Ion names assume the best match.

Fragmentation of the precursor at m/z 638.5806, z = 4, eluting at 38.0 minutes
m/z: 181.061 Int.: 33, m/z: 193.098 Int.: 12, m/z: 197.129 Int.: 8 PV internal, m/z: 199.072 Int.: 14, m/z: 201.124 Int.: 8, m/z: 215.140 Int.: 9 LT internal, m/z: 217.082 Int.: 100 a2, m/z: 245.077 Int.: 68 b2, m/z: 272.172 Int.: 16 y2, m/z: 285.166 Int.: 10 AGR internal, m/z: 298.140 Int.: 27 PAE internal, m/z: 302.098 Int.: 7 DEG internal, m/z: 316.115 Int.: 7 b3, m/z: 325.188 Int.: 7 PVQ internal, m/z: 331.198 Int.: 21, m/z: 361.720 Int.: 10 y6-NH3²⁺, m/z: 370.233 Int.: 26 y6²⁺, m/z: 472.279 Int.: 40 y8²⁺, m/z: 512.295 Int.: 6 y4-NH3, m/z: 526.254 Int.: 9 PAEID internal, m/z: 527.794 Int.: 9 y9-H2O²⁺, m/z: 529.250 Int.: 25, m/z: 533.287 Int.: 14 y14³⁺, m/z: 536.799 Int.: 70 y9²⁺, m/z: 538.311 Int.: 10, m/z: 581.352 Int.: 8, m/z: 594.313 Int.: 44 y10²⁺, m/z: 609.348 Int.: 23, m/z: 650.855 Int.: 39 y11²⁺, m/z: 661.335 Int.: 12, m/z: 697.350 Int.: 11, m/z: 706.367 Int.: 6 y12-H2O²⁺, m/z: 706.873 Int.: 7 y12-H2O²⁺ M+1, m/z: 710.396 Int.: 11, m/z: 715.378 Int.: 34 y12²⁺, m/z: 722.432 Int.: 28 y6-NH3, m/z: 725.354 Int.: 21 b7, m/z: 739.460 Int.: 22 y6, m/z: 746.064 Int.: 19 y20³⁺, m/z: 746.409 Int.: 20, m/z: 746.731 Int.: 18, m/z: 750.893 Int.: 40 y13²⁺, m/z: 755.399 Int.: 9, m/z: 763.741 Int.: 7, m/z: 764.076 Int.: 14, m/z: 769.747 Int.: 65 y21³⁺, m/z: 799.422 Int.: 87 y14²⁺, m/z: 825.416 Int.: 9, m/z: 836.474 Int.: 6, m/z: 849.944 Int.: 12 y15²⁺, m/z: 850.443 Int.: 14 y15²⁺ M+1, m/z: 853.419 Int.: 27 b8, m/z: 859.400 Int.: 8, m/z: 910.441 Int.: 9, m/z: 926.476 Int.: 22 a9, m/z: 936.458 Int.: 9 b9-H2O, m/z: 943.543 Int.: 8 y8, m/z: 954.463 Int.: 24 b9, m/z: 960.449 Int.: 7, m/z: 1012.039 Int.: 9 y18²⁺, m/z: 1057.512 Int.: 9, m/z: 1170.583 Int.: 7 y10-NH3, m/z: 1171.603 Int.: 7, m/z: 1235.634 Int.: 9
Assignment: DEAGRPVQTPAEIDEGFPLTRPR (very strong)
Modifications: none
Calculated mass: 2550.2827 Da
Precursor error: +4.2 ppm
Intensity explained: 76%
Source protein: LOC72520 protein (LOC72520, Q811J2)
Precursor neutral mass: 2550.293 Da
Order not shown by the fragments: D1-E2, G4-R5, P6-V7, G16-F17, P18-R21, P22-R23

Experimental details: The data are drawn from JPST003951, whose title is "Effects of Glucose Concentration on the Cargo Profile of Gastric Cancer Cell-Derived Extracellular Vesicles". The sample analysed here came from Mus musculus. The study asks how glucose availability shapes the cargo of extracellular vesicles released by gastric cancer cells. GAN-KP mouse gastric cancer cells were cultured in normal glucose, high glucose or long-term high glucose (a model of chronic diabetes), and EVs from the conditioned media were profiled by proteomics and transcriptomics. Sample details: strain: GAN-KP gastric cancer cells; material: extracellular vesicles from conditioned medium. Digest: trypsin. For these measurements the instrument was Q Exactive.